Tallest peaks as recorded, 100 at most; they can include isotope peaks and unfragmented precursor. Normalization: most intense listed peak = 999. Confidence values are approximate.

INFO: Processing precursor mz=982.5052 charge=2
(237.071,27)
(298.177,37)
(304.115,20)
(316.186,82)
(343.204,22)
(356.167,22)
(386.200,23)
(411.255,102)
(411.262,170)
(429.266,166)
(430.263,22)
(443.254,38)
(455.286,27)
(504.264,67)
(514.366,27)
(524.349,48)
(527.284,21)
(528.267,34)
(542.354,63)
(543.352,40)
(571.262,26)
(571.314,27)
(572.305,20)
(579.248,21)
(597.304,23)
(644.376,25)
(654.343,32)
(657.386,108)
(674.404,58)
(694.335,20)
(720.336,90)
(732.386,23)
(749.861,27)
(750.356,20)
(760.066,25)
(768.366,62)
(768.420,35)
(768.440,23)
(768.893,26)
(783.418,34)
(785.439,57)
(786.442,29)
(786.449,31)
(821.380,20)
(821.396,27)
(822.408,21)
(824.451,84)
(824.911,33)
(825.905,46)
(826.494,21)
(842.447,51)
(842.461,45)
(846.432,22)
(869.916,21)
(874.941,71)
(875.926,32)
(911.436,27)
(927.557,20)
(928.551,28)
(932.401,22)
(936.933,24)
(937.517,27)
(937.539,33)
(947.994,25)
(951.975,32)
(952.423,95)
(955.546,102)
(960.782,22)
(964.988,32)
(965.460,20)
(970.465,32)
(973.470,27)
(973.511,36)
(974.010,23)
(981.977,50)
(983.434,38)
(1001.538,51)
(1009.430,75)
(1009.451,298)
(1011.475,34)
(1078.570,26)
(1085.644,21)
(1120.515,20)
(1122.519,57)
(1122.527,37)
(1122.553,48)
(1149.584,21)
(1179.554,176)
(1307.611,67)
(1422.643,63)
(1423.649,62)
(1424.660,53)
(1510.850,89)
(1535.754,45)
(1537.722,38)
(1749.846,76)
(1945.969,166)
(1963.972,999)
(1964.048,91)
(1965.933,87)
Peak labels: y4 504.264 | y6 +SE 720.336 | y7 +T 821.396 | y8 +M 952.423 | y9 +G 1009.451 | y10 +I 1122.527 | y11 +G 1179.554 | y12 +Q 1307.611 | y13 +D 1422.643 | y14++ +I 768.366 | y15++ +I 824.911 | y16 +T 1749.846 | b3 +TLT 316.186 | b4 +I 429.266 | b5 +I 542.354 | b6 +D 657.386 | b7 +Q 785.439 | b8 +G 842.461 | b9 +I 955.546 | b3-H2O 298.177 | b4-H2O 411.262 | b5-H2O 524.349 | b7-NH3 768.420 | b8-H2O 824.451 | b9-H2O 937.539 | b5 isotope 543.352 | b7 isotope 786.442 | b7 isotope 786.449 | y13 isotope 1423.649 | y13 2nd isotope 1424.660
Peptide: TLTIIDQGIGMTSEEVEK (confidence 99%)
PTMs: none
Chemical formula: C83H142N20O32S
Calculated mass: 1962.9820 Da
Share of listed intensity explained: 40%
Bonds covered: 12 of 17
Species: Chryseobacterium nematophagum
Measured neutral mass: 1962.996 Da
Order not fixed by the main ion series: T1-L2, S13-E14, E15-K18

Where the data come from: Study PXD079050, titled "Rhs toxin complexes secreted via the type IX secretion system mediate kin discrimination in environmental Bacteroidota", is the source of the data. The origin of the sample is Chryseobacterium nematophagum. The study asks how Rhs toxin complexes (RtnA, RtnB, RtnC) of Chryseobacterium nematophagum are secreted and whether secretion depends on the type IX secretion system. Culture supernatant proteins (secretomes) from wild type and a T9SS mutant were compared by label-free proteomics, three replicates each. Experimental condition: material: culture supernatant (secreted proteins); genotype: wild type; time: overnight culture; extract: TCA precipitation. Peptides were generated by digestion with trypsin. Mass spectrometer used: timsTOF HT.